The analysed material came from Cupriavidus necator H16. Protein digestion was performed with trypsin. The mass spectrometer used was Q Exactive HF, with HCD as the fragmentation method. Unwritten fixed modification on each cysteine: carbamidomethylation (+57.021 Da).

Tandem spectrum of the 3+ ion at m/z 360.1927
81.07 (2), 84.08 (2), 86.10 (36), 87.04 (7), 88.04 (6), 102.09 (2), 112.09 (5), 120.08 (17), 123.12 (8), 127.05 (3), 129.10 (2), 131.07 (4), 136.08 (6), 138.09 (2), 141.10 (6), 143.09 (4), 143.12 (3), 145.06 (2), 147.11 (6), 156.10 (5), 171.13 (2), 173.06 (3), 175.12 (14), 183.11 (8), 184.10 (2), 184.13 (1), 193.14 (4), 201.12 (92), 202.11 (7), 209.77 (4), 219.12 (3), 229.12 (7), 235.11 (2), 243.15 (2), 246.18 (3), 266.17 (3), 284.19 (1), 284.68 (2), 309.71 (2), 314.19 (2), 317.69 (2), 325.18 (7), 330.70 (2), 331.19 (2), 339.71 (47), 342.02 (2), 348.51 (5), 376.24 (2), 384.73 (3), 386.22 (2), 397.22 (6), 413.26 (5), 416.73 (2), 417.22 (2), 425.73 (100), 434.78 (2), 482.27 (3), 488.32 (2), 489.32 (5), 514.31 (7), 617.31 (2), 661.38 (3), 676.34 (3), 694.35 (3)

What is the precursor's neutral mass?
(m/z − 1.00728) × 3 = 1077.556 Da.

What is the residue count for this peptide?
Length: 9 residues.

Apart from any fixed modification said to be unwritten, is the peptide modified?
Nope.

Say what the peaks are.
m/z 175.12: y1 +R
m/z 266.17: y4^2 +TVR
m/z 339.71: y5^2 +F
m/z 397.22: y6^2 +D
m/z 425.73: y7^2 +G
m/z 482.27: y8^2 +L
m/z 229.12: b2 +DL
m/z 314.19: y2-NH3
m/z 413.26: y3-NH3
m/z 514.31: y4-NH3
m/z 661.38: y5-NH3
m/z 330.70: y5-H2O^2
m/z 331.19: y5-NH3^2
m/z 416.73: y7-H2O^2
m/z 417.22: y7-NH3^2
m/z 88.04: a1
m/z 201.12: a2
m/z 145.06: int GD-CO
m/z 173.06: int GD
m/z 86.10: Imm-L/I
m/z 112.09: Imm-R-NH3
m/z 120.08: Imm-F

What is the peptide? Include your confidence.
DLGDFTVRR
Conf.: 0.99
Next best: nothing close

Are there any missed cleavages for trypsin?
Cleavage did not occur after R8; the total is 1.